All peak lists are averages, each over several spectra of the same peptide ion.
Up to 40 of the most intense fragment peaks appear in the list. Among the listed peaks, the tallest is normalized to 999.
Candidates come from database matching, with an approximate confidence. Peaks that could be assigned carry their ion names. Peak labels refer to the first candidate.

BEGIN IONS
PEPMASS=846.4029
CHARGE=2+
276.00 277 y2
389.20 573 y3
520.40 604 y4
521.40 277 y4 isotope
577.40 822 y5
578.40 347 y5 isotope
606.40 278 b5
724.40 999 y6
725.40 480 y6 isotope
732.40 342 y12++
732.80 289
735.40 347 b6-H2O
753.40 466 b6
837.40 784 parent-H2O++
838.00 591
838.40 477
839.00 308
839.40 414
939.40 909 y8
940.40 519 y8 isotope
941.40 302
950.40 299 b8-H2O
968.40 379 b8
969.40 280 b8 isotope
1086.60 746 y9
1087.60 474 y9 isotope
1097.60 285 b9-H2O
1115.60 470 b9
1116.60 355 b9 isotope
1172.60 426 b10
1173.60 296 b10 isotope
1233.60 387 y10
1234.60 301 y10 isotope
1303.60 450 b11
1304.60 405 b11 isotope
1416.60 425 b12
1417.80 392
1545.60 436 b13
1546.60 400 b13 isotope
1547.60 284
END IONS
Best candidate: DLTEFFSQFGMIEK 0.99
PTMs: none
Formula: C78H114N16O24S
Calculated monoisotopic mass: 1690.7913 Da
Explained intensity: 83%
Residues whose order the peaks leave open: D1-L2, T3-E4, S7-Q8

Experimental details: Organism of origin: Danio rerio. The method of fragmentation was CID. Fragment m/z values are accurate only to about 0.5.